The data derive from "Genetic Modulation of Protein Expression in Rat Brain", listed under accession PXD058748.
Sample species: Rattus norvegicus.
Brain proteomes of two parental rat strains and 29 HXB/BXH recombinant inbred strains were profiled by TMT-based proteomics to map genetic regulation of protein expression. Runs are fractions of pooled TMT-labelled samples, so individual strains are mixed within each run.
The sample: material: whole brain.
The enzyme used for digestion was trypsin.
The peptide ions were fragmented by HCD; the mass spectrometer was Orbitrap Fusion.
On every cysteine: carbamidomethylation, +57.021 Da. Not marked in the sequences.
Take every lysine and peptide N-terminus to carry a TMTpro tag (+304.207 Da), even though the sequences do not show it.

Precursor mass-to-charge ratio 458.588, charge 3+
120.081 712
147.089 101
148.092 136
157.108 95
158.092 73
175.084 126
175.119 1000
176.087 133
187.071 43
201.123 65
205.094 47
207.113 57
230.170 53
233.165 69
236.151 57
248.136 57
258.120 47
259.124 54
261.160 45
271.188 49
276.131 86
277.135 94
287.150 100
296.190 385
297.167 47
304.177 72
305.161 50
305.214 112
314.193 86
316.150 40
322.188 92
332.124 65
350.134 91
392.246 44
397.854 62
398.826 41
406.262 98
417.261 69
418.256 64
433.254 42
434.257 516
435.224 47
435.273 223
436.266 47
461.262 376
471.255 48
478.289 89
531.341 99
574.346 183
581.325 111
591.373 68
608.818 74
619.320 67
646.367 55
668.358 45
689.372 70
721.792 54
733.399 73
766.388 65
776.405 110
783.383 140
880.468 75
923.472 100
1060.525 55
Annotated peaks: {"y1 +R": 175.119, "y3 +FR": 478.289, "y4 +I": 591.373, "y4++": 296.190, "b1 +E": 434.257, "b2 +F": 581.325, "b3 +S": 668.358, "b4 +D": 783.383, "y1-H2O": 157.108, "y1-NH3": 158.092, "y2-NH3": 314.193, "y3-NH3": 461.262, "y4-NH3": 574.346, "y5-NH3": 689.372, "y6-NH3": 776.405, "y7-NH3": 923.472, "a1": 406.262, "int(IF-CO)": 233.165, "int(IF)": 261.160, "int(FR)": 304.177, "int(SDI)": 316.150, "int(FSD-H2O)": 332.124, "int(FSD)": 350.134, "int(IFR)": 417.261, "imm(F)": 120.081, "cleaved tag": 305.214}
Candidate peptides:
  EFSDIFRR	0.99
Modifications: only the fixed ones
Calculated mass: 1372.7424 Da
Intensity explained: 64%
Bonds covered: 6 of 7
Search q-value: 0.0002
From protein: Vesicle-fusing ATPase (Nsf, Q9QUL6)
Protein positions: 226-233
Precursor neutral mass: 1372.742 Da
Order not shown by the fragments: F6-R7